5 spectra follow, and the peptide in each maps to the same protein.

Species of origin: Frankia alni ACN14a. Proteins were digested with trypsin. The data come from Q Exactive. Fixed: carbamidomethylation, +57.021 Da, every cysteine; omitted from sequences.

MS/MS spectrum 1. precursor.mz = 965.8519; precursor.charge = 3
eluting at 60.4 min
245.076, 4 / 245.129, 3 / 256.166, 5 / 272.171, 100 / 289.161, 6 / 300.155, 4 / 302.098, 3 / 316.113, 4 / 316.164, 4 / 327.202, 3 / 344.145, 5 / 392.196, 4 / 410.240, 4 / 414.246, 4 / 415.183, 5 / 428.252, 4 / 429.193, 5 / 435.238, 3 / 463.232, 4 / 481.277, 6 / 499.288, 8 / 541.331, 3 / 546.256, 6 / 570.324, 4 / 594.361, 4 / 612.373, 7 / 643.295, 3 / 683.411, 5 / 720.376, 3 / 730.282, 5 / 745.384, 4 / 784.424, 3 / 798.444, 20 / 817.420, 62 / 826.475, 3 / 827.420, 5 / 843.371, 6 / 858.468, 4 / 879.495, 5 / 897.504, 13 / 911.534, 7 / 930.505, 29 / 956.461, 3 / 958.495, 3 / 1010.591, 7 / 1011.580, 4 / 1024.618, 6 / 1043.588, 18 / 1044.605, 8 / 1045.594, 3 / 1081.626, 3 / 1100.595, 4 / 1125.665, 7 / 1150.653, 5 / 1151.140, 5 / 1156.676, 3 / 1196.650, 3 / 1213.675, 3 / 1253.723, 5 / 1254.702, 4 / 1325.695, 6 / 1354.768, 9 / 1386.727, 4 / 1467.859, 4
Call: LAAATALADVIADELADDLIIPSVFDPR
Certainty: 99%
Fragment ions: 245.076: int(DE); 256.166: b(3); 272.171: y(2); 300.155: int(LAD); 302.098: int(ADD); 316.113: int(ADE); 327.202: b(4); 344.145: int(DDL); 410.240: b(5)-H2O; 415.183: int(LADD); 428.252: b(5); 481.277: b(6)-H2O; 499.288: b(6); 546.256: int(PSVFD); 570.324: y(10)-NH3^2; 594.361: b(7)-H2O; 612.373: b(7); 683.411: b(8); 817.420: y(7); 879.495: b(10)-H2O; 897.504: b(10); 930.505: y(8); 1010.591: b(11); 1043.588: y(9); 1081.626: b(12); 1156.676: y(10); 1196.650: b(13); 1325.695: b(14); 1386.727: y(12)
Probably mixed in: APFFLTQTLLPLLADGGR (2+), giving 289.161: y(3); 316.164: b(3); 463.232: b(4); 798.444: y(8); 911.534: y(9); 1024.618: y(10); 1125.665: y(11); 1253.723: y(12); 1354.768: y(13); 1467.859: y(14)

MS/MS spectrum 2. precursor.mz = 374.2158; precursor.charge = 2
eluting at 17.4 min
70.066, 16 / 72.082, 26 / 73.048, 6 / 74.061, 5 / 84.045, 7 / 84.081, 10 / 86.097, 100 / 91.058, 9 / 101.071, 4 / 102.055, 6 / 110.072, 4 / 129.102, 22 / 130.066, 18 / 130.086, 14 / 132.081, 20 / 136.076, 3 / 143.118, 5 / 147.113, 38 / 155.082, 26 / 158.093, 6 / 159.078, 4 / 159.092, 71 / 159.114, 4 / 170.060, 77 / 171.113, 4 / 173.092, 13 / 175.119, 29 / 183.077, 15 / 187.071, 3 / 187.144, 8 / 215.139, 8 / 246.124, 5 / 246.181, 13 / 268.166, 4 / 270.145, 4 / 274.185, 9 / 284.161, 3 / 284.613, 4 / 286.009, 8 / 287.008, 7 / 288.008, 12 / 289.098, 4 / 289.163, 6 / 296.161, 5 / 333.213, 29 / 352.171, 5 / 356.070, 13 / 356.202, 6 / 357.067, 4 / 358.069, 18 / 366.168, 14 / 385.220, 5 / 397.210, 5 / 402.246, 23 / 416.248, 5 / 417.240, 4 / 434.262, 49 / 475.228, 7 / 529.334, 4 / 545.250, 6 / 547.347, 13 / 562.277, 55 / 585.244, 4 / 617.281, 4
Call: EALTSVK
Certainty: 99%
Fragment ions: 72.082: imm. V; 74.061: imm. T; 84.045: imm. E-H2O; 84.081: imm. K-NH3; 86.097: imm. L/I; 102.055: a(1); 129.102: y(1)-H2O; 130.086: y(1)-NH3; 147.113: y(1); 173.092: a(2); 183.077: b(2)-H2O; 246.181: y(2); 296.161: b(3)-H2O; 333.213: y(3); 397.210: b(4)-H2O; 416.248: y(4)-H2O; 434.262: y(4); 529.334: y(5)-H2O; 547.347: y(5)

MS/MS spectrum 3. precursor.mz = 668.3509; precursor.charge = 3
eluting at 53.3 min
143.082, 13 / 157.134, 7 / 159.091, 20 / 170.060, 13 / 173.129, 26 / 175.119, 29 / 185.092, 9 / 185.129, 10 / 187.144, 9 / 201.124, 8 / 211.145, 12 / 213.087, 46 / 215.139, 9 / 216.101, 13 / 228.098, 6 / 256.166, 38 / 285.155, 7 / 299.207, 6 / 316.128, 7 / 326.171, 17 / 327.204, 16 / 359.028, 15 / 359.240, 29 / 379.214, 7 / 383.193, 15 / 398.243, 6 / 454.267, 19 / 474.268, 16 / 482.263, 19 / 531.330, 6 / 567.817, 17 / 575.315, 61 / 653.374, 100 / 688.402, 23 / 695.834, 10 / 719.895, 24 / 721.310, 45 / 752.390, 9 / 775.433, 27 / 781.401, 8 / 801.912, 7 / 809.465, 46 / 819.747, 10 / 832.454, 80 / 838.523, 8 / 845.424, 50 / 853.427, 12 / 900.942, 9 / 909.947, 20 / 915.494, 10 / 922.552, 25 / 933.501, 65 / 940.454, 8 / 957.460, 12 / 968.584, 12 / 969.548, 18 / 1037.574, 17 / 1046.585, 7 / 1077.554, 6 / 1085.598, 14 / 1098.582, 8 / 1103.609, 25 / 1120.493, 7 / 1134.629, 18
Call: AALAAETNSAGLTGSITDALR
Certainty: 99%
Fragment ions: 143.082: b(2); 175.119: y(1); 256.166: b(3); 299.207: a(4); 327.204: b(4); 359.240: y(3); 379.214: y(7)-H2O^2; 398.243: b(5); 474.268: y(4); 575.315: y(5); 688.402: y(6); 775.433: y(7); 832.454: y(8); 915.494: y(9)-H2O; 933.501: y(9); 957.460: b(11); 1046.585: y(10); 1085.598: y(11)-H2O; 1103.609: y(11)
Probably mixed in: SLPDLGVPNLGPR (2+), giving 201.124: b(2); 653.374: y(6); 809.465: y(8); 922.552: y(9); 1037.574: y(10); 1134.629: y(11)

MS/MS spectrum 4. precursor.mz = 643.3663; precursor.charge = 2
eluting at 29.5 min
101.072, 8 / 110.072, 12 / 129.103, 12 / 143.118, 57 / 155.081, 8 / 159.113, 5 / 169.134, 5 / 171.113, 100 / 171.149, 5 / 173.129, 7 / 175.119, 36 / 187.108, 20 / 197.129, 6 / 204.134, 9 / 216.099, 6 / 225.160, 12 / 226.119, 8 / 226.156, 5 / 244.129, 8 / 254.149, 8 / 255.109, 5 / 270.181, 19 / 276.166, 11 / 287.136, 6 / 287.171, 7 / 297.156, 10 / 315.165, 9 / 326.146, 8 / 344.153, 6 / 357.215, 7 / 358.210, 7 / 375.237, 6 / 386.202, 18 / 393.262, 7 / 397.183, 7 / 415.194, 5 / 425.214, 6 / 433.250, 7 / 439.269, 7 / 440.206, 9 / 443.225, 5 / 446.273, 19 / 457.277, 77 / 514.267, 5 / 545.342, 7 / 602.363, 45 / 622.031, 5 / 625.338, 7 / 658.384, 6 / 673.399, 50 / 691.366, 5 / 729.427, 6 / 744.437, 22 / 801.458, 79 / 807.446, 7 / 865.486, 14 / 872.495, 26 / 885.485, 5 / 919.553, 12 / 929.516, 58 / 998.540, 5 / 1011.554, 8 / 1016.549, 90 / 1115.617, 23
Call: AVVSGAGAAGVAVTR
Certainty: 99%
Fragment ions: 143.118: a(2); 159.113: int(VS-CO); 171.113: b(2); 175.119: y(1); 187.108: int(VS); 216.099: int(SGA); 226.119: int(VSG-H2O); 244.129: int(VSG); 270.181: b(3); 276.166: y(2); 315.165: int(VSGA); 357.215: b(4); 358.210: y(3)-NH3; 375.237: y(3); 446.273: y(4); 545.342: y(5); 602.363: y(6); 673.399: y(7); 744.437: y(8); 801.458: y(9); 872.495: y(10); 929.516: y(11); 998.540: y(12)-H2O; 1016.549: y(12); 1115.617: y(13)

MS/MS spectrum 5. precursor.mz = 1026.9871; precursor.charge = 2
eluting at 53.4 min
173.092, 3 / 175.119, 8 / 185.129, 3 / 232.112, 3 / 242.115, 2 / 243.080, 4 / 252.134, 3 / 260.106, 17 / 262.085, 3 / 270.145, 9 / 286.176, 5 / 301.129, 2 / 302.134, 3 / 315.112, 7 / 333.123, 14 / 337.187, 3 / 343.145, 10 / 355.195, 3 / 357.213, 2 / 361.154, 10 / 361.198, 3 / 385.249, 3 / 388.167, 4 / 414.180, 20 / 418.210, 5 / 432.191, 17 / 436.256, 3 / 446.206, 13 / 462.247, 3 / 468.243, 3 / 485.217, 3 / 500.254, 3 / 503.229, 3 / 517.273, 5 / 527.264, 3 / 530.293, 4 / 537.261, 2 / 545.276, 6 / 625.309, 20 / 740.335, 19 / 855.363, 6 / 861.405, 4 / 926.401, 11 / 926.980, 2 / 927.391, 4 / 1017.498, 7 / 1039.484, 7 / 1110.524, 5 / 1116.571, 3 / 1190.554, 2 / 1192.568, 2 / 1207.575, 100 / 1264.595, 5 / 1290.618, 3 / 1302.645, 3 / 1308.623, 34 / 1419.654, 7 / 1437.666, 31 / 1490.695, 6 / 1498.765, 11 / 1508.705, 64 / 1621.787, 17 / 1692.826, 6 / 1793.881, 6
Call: VCTAIAETPALADDYTWR
Certainty: 99%
Fragment ions: 173.092: int(TA); 175.119: y(1); 185.129: int(AI); 232.112: a(2); 252.134: int(TPA-H2O); 260.106: b(2); 262.085: int(CT); 270.145: int(TPA); 286.176: int(TAI); 302.134: int(AET); 315.112: int(CTA-H2O); 333.123: int(CTA); 343.145: b(3)-H2O; 357.213: int(TAIA); 361.154: b(3); 361.198: y(2); 414.180: b(4)-H2O; 432.191: b(4); 446.206: int(CTAI); 462.247: y(3); 468.243: int(PALAD); 527.264: b(5)-H2O; 545.276: b(5); 625.309: y(4); 740.335: y(5); 855.363: y(6); 926.401: y(7); 1039.484: y(8); 1110.524: y(9); 1190.554: y(10)-NH3; 1207.575: y(10); 1290.618: y(11)-H2O; 1308.623: y(11); 1419.654: y(12)-H2O; 1437.666: y(12); 1490.695: y(13)-H2O; 1508.705: y(13); 1621.787: y(14); 1692.826: y(15); 1793.881: y(16)

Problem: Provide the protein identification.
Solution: Malate dehydrogenase (NAD-dependent malic enzyme, NAD-ME) (FRAAL5985, Q0RD63).

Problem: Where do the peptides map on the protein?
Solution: VCTAIAETPALADDYTWR (65-82), AVVSGAGAAGVAVTR (209-223), EALTSVK (247-253), AALAAETNSAGLTGSITDALR (254-274), LAAATALADVIADELADDLIIPSVFDPR (361-388).

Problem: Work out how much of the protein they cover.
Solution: The peptides cover 89 of the 409 residues, i.e. 22%.